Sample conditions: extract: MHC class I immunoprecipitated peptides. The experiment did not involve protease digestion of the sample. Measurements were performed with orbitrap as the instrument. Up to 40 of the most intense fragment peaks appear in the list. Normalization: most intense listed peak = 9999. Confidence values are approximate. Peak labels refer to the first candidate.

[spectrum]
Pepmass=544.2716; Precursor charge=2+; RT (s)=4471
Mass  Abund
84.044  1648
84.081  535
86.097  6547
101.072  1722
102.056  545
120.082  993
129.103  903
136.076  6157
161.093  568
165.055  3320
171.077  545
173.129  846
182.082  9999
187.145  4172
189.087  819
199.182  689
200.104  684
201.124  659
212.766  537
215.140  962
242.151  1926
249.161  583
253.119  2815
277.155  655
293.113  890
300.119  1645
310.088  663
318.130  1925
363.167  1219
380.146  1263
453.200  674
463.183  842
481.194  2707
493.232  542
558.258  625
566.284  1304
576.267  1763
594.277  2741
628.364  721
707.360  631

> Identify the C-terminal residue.
Y (tyrosine).

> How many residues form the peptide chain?
Residue count: 9.

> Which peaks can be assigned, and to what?
182.082 -> y1 +Y | 253.119 -> y2 +A | 189.087 -> b2 +TS | 318.130 -> b3 +E | 481.194 -> b4 +Y | 594.277 -> b5 +I | 707.360 -> b6 +I | 363.167 -> y3-H2O | 171.077 -> b2-H2O | 300.119 -> b3-H2O | 463.183 -> b4-H2O | 576.267 -> b5-H2O | 161.093 -> a2 | 453.200 -> a4 | 566.284 -> a5 | 200.104 -> internal QA | 242.151 -> internal IQ | 249.161 -> internal YI-CO | 277.155 -> internal YI | 293.113 -> internal EY | 380.146 -> internal SEY | 493.232 -> internal SEYI | 84.044 -> imm. E-H2O | 86.097 -> imm. L/I | 101.072 -> imm. Q | 102.056 -> imm. E | 136.076 -> imm. Y

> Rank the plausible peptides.
- TSEYIIQAY (prob. 0.99)

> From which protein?
N-alpha-acetyltransferase 25, NatB auxiliary subunit (NAA25, Q14CX7), residues 577 to 585.

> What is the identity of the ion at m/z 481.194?
At m/z 481.194: b4, corresponding to the first 4 residues (TSEY), charge 1+.

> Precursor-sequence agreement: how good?
Computed m/z 544.2689, giving +4.9 ppm error.

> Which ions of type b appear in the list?
b2, b3, b4, b5 and b6.